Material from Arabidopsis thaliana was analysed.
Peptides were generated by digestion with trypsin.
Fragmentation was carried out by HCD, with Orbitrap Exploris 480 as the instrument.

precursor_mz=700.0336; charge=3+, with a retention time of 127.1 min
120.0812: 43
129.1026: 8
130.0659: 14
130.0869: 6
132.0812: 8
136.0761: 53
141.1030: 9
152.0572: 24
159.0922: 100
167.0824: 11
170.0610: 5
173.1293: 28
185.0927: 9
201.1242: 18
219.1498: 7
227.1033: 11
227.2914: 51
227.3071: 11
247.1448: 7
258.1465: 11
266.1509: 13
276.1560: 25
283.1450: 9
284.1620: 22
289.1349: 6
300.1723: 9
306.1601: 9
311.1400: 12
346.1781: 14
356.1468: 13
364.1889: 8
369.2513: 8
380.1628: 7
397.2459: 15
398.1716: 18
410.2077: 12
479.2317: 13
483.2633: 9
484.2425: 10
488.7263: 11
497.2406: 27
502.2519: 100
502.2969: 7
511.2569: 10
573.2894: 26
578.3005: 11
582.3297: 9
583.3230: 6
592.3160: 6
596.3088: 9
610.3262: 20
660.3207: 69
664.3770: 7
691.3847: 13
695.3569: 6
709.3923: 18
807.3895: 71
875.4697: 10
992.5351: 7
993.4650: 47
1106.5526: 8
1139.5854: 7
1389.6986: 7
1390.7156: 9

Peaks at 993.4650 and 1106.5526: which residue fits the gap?
The residue mass of leucine or isoleucine (L/I) is 113.0841, which matches the gap of 113.0876.

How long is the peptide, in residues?
Number of residues: 18.

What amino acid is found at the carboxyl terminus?
Lysine (K)

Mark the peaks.
imm(F) (120.0812); y1-H2O (129.1026); y2-NH3(2+) (130.0659); y1-NH3 (130.0869); imm(Y) (136.0761); imm(W) (159.0922); internal PS-H2O (167.0824); a2 (173.1293); internal PS (185.0927); b2 (201.1242); internal FV-CO (219.1498); internal PE (227.1033); internal FV (247.1448); y2-H2O (258.1465); internal VPS-H2O (266.1509); y2 (276.1560); internal YF-CO (283.1450); internal VPS (284.1620); internal IW (300.1723); internal YF (311.1400); b3-H2O (346.1781); internal PEE (356.1468); b3 (364.1889); internal SYF-H2O (380.1628); internal PSVI (397.2459); internal SYF (398.1716); internal YFV (410.2077); a4 (483.2633); y4-H2O (484.2425); y8-NH3(2+) (488.7263); y8(2+) (497.2406); y4 (502.2519); b4 (511.2569); y5 (573.2894); a5 (582.3297); internal PSVIW (583.3230); b5-H2O (592.3160); b5 (610.3262); y6 (660.3207); b6-H2O (691.3847); y12(2+) (695.3569); b6 (709.3923); y7 (807.3895); b8-H2O (875.4697); y8 (993.4650); y9 (1106.5526); y12 (1389.6986)

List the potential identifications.
#1 LSYFVVPSVIWFSAPEEK: 0.99

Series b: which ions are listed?
b2, b3, b4, b5 and b6.